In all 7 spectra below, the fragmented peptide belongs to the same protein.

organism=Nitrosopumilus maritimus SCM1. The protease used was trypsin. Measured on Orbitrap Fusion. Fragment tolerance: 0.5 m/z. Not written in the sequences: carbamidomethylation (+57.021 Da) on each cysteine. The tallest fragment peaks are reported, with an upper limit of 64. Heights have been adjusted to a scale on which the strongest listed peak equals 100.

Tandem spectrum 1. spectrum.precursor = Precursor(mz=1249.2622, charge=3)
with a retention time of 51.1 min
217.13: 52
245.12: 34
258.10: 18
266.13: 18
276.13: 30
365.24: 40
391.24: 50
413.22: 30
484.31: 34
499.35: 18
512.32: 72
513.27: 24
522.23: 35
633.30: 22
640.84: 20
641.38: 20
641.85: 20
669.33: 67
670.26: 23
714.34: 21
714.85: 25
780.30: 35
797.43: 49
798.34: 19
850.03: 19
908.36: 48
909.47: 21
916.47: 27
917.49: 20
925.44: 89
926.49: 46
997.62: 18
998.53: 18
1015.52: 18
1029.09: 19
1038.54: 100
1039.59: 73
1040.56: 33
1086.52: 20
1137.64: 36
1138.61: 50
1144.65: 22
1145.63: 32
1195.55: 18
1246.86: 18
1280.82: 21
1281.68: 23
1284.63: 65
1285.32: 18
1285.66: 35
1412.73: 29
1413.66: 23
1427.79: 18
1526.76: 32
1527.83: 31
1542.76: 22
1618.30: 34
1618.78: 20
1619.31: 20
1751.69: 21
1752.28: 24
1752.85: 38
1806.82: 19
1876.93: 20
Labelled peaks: a2 = 217.13; b2 = 245.12; y2-18 = 258.10; y2 = 276.13; y3 = 391.24; b4 = 413.22; a5 = 484.31; b5 = 512.32; b5 iso1 = 513.27; y4 = 522.23; y5 = 669.33; y5 iso1 = 670.26; b14^2 = 714.85; y6 = 797.43; y6 iso1 = 798.34; y7 = 925.44; y7 iso1 = 926.49; y8 = 1038.54; y8 iso1 = 1039.59; y9 = 1137.64; b11 = 1144.65; y10 = 1284.63; y11 = 1412.73; y11 iso1 = 1413.66; b14 = 1427.79; b15 = 1526.76; b15 iso1 = 1527.83; y33^2 = 1751.69; y15 = 1876.93
Interpretation: FPPAVPIHNGNPADVGGGATADDYQFVIQQFMDEK
Confidence in the match: 0.99

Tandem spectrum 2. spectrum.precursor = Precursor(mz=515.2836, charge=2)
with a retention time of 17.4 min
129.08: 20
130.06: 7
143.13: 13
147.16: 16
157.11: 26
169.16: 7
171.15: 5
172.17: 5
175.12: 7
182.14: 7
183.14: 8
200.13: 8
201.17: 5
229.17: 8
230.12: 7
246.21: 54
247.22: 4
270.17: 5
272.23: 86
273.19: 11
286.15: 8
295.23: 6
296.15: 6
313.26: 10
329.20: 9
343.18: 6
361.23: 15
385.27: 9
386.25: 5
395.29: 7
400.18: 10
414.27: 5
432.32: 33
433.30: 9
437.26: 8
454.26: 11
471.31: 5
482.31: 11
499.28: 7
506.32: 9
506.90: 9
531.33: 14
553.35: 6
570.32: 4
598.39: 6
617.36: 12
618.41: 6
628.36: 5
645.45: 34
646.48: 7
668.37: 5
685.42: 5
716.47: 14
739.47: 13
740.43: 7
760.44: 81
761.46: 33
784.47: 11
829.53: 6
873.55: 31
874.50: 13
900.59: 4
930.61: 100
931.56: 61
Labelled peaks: a2 or y1-18 = 129.08; y1 = 147.16; b2 = 157.11; y2-17 = 229.17; y2 = 246.21; b3 = 270.17; y3-18 = 343.18; y3 = 361.23; b4 = 385.27; y4-18 = 414.27; y4 = 432.32; y4 iso1 = 433.30; y8^2 = 437.26; a5 = 471.31; b5-17 = 482.31; b5 = 499.28; precursor-18^2 = 506.32; y5 = 531.33; b6 = 598.39; y6-17 = 628.36; y6 = 645.45; y6 iso1 = 646.48; y7 = 760.44; y7 iso1 = 761.46; b8 = 784.47; y8 = 873.55; y8 iso1 = 874.50; y9 = 930.61; y9 iso1 = 931.56
Interpretation: VGLDNVADVK
Confidence in the match: 0.99

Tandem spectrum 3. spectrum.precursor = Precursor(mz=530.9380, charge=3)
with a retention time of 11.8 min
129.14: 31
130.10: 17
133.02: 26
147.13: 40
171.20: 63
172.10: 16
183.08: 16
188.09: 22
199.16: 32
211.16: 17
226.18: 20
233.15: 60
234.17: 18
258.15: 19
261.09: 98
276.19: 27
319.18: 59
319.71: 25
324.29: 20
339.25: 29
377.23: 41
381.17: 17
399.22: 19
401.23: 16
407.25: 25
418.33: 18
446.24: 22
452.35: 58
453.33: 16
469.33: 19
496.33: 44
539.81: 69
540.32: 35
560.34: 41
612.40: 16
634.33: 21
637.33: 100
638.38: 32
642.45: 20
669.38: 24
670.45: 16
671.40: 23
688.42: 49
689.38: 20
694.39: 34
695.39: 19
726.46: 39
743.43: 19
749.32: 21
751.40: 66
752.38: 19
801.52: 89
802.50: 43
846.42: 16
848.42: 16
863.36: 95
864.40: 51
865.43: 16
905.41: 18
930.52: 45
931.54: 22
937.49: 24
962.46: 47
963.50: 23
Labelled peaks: y1-18 = 129.14; y1 = 147.13; b2 = 226.18; y2-18 = 258.15; y2 = 276.19; b3 = 339.25; y3 = 377.23; b4 = 452.35; b4 iso1 = 453.33; y4 = 540.32; b5 = 612.40; y5 = 637.33; y5 iso1 = 638.38; b6 = 669.38; y6 = 694.39; y6 iso1 = 695.39; b7 = 726.46; y7 = 751.40; y7 iso1 = 752.38; y8-17 = 848.42; y9-17 = 905.41
Interpretation: KPLLCGGNGGPYTEK
Confidence in the match: 0.99

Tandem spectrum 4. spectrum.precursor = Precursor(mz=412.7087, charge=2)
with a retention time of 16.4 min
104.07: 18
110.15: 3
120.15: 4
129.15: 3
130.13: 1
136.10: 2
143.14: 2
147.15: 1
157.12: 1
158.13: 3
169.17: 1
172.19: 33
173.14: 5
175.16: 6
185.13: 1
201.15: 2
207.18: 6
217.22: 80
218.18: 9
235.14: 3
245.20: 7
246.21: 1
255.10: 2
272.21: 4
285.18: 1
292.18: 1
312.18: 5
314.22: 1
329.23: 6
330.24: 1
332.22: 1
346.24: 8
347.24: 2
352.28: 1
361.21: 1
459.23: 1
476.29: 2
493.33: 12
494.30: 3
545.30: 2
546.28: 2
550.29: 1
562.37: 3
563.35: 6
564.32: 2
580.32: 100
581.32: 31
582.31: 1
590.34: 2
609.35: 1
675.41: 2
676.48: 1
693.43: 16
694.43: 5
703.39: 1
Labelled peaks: immonium F = 120.15; y1-17 = 158.13; y1 = 175.16; a2 = 217.22; b2 = 245.20; y2-17 = 272.21; y3-17 = 329.23; y3 = 346.24; y4-17 = 476.29; y4 = 493.33; y4 iso1 = 494.30; y5-18 = 562.37; y5-17 = 563.35; y5-17 iso1 = 564.32; y5 = 580.32; y5 iso1 = 581.32; y6-18 = 675.41; y6 = 693.43; y6 iso1 = 694.43
Interpretation: MISFGNR
Confidence in the match: 0.99

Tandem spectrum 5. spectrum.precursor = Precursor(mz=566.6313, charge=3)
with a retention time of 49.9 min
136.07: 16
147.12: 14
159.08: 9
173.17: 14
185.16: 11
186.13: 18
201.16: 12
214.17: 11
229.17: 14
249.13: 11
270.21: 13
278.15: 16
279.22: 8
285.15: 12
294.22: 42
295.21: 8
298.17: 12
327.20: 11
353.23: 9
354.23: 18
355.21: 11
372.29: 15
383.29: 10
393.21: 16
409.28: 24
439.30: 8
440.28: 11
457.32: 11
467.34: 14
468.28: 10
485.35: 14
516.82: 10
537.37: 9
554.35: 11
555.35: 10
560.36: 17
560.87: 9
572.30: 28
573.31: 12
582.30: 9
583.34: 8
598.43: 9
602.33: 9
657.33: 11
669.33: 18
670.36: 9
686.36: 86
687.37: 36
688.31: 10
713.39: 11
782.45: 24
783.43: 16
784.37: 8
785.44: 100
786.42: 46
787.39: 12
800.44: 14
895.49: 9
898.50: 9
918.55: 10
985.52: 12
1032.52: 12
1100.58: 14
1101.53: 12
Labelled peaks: immonium Y = 136.07; y1 = 147.12; b3 = 285.15; y2 = 294.22; b4-18 = 354.23; b4 = 372.29; y6^2 = 393.21; y3 = 409.28; b9^2 or a5 = 457.32; b5-18 = 467.34; b5 = 485.35; y4-18 = 554.35; precursor-18^3 = 560.87; y4 = 572.30; y4 iso1 = 573.31; b6 = 598.43; y5-17 = 669.33; y5-17 iso1 = 670.36; y5 = 686.36; y5 iso1 = 687.37; b7 = 713.39; b8-18 = 782.45; b8-18 iso1 = 783.43; y6 = 785.44; y6 iso1 = 786.42; b8 = 800.44; b9-18 = 895.49; y7 = 898.50; y8 = 985.52; y9 = 1100.58; y9 iso1 = 1101.53
Interpretation: IGNSILDSLVNYDFK
Confidence in the match: 0.99

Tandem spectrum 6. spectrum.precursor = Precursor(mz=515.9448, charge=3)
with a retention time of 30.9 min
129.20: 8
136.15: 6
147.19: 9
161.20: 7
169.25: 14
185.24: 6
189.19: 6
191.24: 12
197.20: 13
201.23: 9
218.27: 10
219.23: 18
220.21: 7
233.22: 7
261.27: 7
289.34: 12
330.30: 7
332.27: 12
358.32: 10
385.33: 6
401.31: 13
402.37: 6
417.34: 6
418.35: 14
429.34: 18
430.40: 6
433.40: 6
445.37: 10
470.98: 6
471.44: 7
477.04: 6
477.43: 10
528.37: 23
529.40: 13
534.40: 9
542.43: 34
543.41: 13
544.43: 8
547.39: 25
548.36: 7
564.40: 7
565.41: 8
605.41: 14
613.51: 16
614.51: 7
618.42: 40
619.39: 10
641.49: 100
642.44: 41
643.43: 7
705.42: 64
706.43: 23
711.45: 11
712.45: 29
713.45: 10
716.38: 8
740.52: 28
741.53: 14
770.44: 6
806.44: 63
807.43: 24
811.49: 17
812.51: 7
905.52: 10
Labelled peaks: y1-18 = 129.20; immonium Y = 136.15; y1 = 147.19; a2 = 169.25; b2 = 197.20; y2-17 = 201.23; y2 = 218.27; y3 = 289.34; y4-17 = 401.31; y4 = 418.35; a4 = 429.34; b5 = 528.37; y5 = 547.39; y5 iso1 = 548.36; y6 = 618.42; y6 iso1 = 619.39; b6 = 641.49; b6 iso1 = 642.44; y7 = 705.42; y7 iso1 = 706.43; b7 = 740.52; b7 iso1 = 741.53; y8 = 806.44; y8 iso1 = 807.43; y9 = 905.52
Interpretation: VPPYALVTSAEEAAK
Confidence in the match: 0.99

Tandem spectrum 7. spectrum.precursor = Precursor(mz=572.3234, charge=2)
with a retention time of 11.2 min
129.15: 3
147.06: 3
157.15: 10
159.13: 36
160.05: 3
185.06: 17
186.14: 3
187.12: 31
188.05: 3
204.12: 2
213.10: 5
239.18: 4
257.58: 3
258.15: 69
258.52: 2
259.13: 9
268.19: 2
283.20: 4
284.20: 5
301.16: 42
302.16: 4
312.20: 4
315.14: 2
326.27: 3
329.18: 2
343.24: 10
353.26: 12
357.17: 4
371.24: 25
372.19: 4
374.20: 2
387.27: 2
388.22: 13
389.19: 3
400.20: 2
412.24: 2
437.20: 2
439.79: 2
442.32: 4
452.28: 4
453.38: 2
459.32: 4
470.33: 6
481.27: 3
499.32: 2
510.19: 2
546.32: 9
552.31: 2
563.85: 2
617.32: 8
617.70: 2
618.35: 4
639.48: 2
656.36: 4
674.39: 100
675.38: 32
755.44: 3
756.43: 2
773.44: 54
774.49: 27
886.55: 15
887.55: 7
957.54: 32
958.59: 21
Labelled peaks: y1-18 = 129.15; y1 = 147.06; a2 = 159.13; b2 = 187.12; y2 = 204.12; b3 = 258.15; y3-18 = 283.20; y3-17 = 284.20; y3 = 301.16; a4 = 343.24; b4-18 = 353.26; b4 = 371.24; b4 iso1 = 372.19; y4 = 388.22; y4 iso1 = 389.19; b5-18 = 452.28; y5 = 459.32; b5 = 470.33; a6 = 499.32; y6 = 546.32; y7 = 617.32; y8-18 = 656.36; y8 = 674.39; y8 iso1 = 675.38; y9-18 = 755.44; y9 = 773.44; y9 iso1 = 774.49; y10 = 886.55; y10 iso1 = 887.55; y11 = 957.54; y11 iso1 = 958.59
Interpretation: SVALVGASASPGK
Confidence in the match: 0.99

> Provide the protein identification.
3-hydroxypropionate--CoA ligase [ADP-forming] (Nmar_1309, A9A2G6).

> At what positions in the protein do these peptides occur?
VPPYALVTSAEEAAK (35-49), VGLDNVADVK (78-87), SVALVGASASPGK (257-269), IGNSILDSLVNYDFK (270-284), MISFGNR (430-436), FPPAVPIHNGNPADVGGGATADDYQFVIQQFMDEK (589-623), KPLLCGGNGGPYTEK (656-670).

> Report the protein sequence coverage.
Residue count: 110 covered of 705 total (16%).